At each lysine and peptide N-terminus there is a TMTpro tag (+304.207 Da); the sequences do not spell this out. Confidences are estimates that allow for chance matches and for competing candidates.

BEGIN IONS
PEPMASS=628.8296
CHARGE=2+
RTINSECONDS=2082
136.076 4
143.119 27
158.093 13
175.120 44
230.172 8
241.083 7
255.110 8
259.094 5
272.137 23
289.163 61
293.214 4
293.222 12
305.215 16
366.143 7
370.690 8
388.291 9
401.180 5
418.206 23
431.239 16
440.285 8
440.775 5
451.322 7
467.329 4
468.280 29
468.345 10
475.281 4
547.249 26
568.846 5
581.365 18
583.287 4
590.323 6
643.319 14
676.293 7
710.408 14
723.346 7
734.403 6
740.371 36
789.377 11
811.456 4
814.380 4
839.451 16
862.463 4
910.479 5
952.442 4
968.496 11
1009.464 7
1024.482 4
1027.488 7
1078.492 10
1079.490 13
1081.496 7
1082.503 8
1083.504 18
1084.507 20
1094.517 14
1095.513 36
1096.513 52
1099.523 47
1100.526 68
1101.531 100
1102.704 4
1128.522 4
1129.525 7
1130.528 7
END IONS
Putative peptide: YIEEENR
Match probability: 0.99
Other candidates: none
Chemical formula: C48[13C]7H86N12[15N]2O19
Monoisotopic mass: 1255.6369 Da
Precursor error: +6.1 ppm
Explained intensity: 33%
Backbone bonds with an ion: 6 of 6
Protein: Multiple C2 and transmembrane domain-containing protein 1 (Mctp1, E9PV86)
Residues: 714-720
Organism: Mus musculus
Precursor neutral mass: 1255.645 Da
Peak identities: 136.08 immonium Y, 158.09 y1-NH3, 175.12 y1, 272.14 y2-NH3, 289.16 y2, 305.22 cleaved tag, 401.18 y3-NH3, 418.21 y3, 440.29 a1, 468.28 b1, 547.25 y4, 581.37 b2, 676.29 y5, 710.41 b3, 789.38 y6, 811.46 a4, 839.45 b4, 968.50 b5

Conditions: Organism(s): Mus musculus. Experimental condition: run type: fraction series; material: cerebellum; fraction: 30. The protein sample was treated with trypsin for digestion. Setup: Orbitrap Exploris 480, HCD.